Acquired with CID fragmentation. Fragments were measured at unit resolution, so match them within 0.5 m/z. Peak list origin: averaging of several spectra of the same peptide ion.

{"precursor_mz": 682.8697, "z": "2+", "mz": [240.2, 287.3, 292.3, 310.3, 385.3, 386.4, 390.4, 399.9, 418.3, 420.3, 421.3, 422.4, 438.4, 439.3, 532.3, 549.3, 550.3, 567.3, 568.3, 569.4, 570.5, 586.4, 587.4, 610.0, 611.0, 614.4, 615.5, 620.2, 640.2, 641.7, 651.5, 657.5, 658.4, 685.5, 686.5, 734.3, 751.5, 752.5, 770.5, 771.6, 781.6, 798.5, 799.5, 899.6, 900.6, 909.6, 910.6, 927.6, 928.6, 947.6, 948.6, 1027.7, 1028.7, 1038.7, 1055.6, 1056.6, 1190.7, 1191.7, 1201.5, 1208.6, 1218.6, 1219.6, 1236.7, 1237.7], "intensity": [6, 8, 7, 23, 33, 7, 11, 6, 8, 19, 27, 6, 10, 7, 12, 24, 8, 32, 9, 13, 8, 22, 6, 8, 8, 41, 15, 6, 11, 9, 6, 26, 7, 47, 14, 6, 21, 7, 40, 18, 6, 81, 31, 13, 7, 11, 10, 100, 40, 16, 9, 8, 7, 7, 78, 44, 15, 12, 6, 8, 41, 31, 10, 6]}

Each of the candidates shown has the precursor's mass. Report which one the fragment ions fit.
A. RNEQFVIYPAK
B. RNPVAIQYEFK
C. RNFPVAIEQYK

RNFPVAIEQYK, listed as C.

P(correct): 0.99
Fragment matches:
y2: 310.3
y3: 438.4
y4: 567.3
y6: 751.5
y8: 947.6
y10: 1208.6
b3: 418.3
b5: 614.4
b6: 685.5
b7: 798.5
b7++: 399.9
b8: 927.6
b9: 1055.6
b10: 1218.6
b10++: 610.0
y2-H2O: 292.3
y3-H2O: 420.3
y3-NH3: 421.3
y4-H2O: 549.3
b7-NH3: 781.6
b8-H2O: 909.6
b9-NH3: 1038.7
a3: 390.4
a5: 586.4
a8: 899.6
a9: 1027.7
y10-H2O or a10: 1190.7
y3-NH3 13C: 422.4
y4 13C: 568.3
b5 13C: 615.5
b6 13C: 686.5
y6 13C: 752.5
b7 13C: 799.5
b8 13C: 928.6
y8 13C: 948.6
b9 13C: 1056.6
b10 13C: 1219.6